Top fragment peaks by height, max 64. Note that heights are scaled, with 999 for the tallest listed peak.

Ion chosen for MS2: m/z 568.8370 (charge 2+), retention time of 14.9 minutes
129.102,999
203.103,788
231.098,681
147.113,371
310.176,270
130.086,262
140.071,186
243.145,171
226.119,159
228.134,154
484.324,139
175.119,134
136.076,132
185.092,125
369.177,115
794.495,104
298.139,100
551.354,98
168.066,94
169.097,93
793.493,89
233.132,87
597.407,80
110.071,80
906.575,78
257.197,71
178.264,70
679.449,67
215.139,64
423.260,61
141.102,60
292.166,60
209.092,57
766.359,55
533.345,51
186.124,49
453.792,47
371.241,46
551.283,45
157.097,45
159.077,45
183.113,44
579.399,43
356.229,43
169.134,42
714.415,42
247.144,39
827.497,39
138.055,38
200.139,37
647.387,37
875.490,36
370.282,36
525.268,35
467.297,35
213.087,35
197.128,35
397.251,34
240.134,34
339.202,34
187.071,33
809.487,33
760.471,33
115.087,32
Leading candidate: TEINKKIYK
Confidence: 99%
Elemental formula: C52H89N13O15
Monoisotopic mass: 1135.6601 Da
Intensity explained: 67%
Cleavages seen: 7 of 8
Protein's organism: Homo sapiens
Neutral mass: 1135.659 Da
Order taken from the database: T1-E2
Marked peaks: y1 = 147.113, y2 = 310.176, y3 = 423.260, y4 = 551.354, y5 = 679.449, y6 = 793.493, y6 2+ = 397.251, y7 = 906.575, y7 2+ = 453.792, b2 = 231.098, b6 = 714.415, b7 = 827.497, y1-H2O = 129.102, y1-NH3 = 130.086, y2-H2O = 292.166, y4-H2O = 533.345, b2-H2O = 213.087, b7-H2O = 809.487, a2 = 203.103, IN-CO internal = 200.139, IN internal = 228.134, NK internal = 243.145, KK internal = 257.197, INK internal = 356.229, KKI internal = 370.282, NKK internal = 371.241, INKK internal = 484.324, Y immonium = 136.076

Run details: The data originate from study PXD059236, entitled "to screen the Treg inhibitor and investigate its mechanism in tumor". Source organism: Homo sapiens. Recorded for this sample: strain: HEK293T expressing RUNX1-Clu-Myc; genotype: overexpression of RUNX1-Clu-Myc; treatment: MG132 then Lanatoside C; dose: MG132 5 µM; time: MG132 1 h, then Lanatoside C 6 h. The proteins had been digested by trypsin. Acquisition details: instrument Orbitrap Fusion Lumos, fragmentation HCD.